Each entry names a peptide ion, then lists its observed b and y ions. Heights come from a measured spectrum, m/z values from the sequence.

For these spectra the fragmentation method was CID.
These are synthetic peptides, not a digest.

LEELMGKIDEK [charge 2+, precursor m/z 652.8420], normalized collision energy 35
1029.529, 1000 (b_9);
689.383, 490 (y_6);
820.423, 430 (y_7);
531.779, 380 (y_9++);
276.155, 280 (y_2);
1062.550, 270 (y_9);
933.507, 240 (y_8);
372.177, 210 (b_3);
243.134, 180 (b_2);
1158.571, 140 (b_10);
485.261, 130 (b_4);
616.301, 130 (b_5);
504.266, 120 (y_4);
596.300, 120 (y_10++);
914.502, 90 (b_8);
391.182, 80 (y_3);
632.361, 60 (y_5);
457.754, 50 (b_8++);
467.257, 50 (y_8++);
801.417, 50 (b_7);
410.715, 40 (y_7++);
579.789, 30 (b_10++);
673.323, 20 (b_6);
1191.593, 20 (y_10);
515.268, 10 (b_9++)

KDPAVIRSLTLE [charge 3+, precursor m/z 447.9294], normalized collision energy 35
597.864, 1000 (b_11++);
490.798, 410 (b_9++);
541.322, 320 (b_10++);
148.060, 120 (y_1);
362.192, 80 (y_3);
261.145, 60 (y_2);
390.740, 50 (b_7++);
434.256, 40 (b_8++);
341.182, 30 (b_3);
416.250, 30 (y_7++);
412.219, 20 (b_4);
562.308, 20 (y_5);
465.785, 10 (y_8++);
511.287, 10 (b_5)

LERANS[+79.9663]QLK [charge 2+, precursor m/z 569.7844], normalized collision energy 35
448.721, 1000 (y_7++);
992.456, 910 (b_8);
555.254, 490 (y_4);
440.190, 420 (b_7++);
388.255, 310 (y_3);
470.272, 310 (b_4);
584.315, 290 (b_5);
260.197, 270 (y_2);
740.334, 270 (y_6);
399.235, 260 (b_3);
370.671, 240 (y_6++);
496.732, 150 (b_8++);
751.313, 100 (b_6);
879.372, 100 (b_7);
243.134, 80 (b_2);
669.297, 80 (y_5);
513.242, 60 (y_8++);
896.435, 60 (y_7);
335.152, 40 (y_5++);
292.661, 20 (b_5++);
376.160, 20 (b_6++);
278.131, 10 (y_4++)

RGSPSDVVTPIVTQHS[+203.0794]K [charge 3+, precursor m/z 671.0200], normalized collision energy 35
450.233, 1000 (b_9++);
899.458, 950 (b_9);
798.410, 860 (b_8);
699.342, 810 (b_7);
600.274, 760 (b_6);
556.801, 450 (y_8++);
1112.595, 430 (y_8);
787.918, 410 (b_15++);
399.709, 340 (b_8++);
604.835, 340 (b_12++);
607.325, 300 (y_9++);
555.301, 260 (b_11++);
1208.663, 240 (b_12);
350.175, 210 (b_7++);
803.389, 150 (y_5);
902.458, 140 (y_6);
1109.595, 140 (b_11);
706.393, 110 (y_11++);
498.759, 100 (b_10++);
656.859, 100 (y_10++);
655.359, 90 (b_13++);
1213.642, 90 (y_9);
437.224, 80 (y_2);
763.907, 80 (y_12++);
932.974, 80 (b_16++);
855.949, 70 (y_14++);
300.640, 50 (b_6++);
574.283, 50 (y_3);
702.342, 50 (y_4);
927.976, 50 (y_16++);
451.733, 40 (y_6++);
199.611, 30 (b_4++);
301.162, 30 (b_3);
1437.770, 30 (b_14);
485.247, 20 (b_5);
807.423, 20 (y_13++);
1015.542, 20 (y_7);
398.215, 10 (b_4);
402.198, 10 (y_5++);
996.511, 10 (b_10);
1309.711, 10 (b_13)

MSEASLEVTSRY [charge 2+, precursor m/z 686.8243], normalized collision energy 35
596.287, 1000 (b_11++);
526.262, 267 (y_4);
754.373, 240 (y_6);
577.788, 200 (y_10++);
625.330, 173 (y_5);
506.192, 133 (b_5);
954.489, 133 (y_8);
1191.567, 133 (b_11);
425.214, 120 (y_3);
847.387, 107 (b_8);
867.457, 93 (y_7);
619.276, 80 (b_6);
948.434, 67 (b_9);
338.182, 53 (y_2);
419.159, 53 (b_4);
477.748, 53 (y_8++);
748.318, 53 (b_7);
1025.526, 53 (y_9);
348.122, 40 (b_3);
621.304, 40 (y_11++);
513.267, 27 (y_9++);
1154.569, 27 (y_10);
219.080, 13 (b_2);
1035.466, 13 (b_10);
1241.601, 13 (y_11)